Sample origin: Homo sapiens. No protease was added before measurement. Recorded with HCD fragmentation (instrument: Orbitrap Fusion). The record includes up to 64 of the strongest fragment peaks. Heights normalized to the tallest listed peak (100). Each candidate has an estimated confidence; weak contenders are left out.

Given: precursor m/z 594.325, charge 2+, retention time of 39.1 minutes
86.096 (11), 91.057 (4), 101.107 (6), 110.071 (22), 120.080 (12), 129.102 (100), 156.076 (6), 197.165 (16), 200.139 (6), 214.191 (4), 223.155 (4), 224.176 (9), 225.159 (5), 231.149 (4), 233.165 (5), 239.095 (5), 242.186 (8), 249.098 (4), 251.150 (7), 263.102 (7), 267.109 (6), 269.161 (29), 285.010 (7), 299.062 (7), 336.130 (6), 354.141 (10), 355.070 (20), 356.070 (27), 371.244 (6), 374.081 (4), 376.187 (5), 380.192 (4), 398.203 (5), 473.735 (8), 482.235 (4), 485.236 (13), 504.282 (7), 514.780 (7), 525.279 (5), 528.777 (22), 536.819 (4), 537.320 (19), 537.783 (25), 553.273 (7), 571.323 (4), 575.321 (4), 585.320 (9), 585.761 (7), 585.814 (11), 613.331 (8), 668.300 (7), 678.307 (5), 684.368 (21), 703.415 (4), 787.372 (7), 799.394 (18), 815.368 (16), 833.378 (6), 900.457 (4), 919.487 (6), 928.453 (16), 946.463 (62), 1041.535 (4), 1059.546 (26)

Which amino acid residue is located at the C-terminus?
Leucine or isoleucine, L/I.

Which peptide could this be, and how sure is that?
KLFDAKSEHL (prob. 0.99)

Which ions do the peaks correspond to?
86.10 (immonium L/I); 101.11 (a1); 110.07 (immonium H); 120.08 (immonium F); 200.14 (internal-AK); 214.19 (a2); 224.18 (b2-H2O); 225.16 (b2-NH3); 242.19 (b2); 249.10 (internal-EH-H2O); 251.15 (y2-H2O); 263.10 (internal-FD); 267.11 (internal-EH); 269.16 (y2); 336.13 (internal-SEH-H2O); 354.14 (internal-SEH); 371.24 (b3-H2O); 376.19 (internal-LFD); 380.19 (y3-H2O); 398.20 (y3); 473.74 (y8^2); 482.24 (internal-KSEH); 485.24 (y4); 504.28 (b4); 528.78 (b9^2); 575.32 (b5); 585.32 (prec-H2O^2); 585.81 (prec-NH3^2); 613.33 (y5); 684.37 (y6); 703.42 (b6); 799.39 (y7); 919.49 (b8); 928.45 (y8-H2O); 946.46 (y8); 1041.54 (y9-H2O); 1059.55 (y9)

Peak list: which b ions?
b2, b4, b5, b6, b8 and b9.

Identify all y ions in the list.
y2, y3, y4, y5, y6, y7, y8 and y9.

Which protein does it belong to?
Ectopic P granules protein 5 homolog (EPG5, Q9HCE0), residues 366 to 375.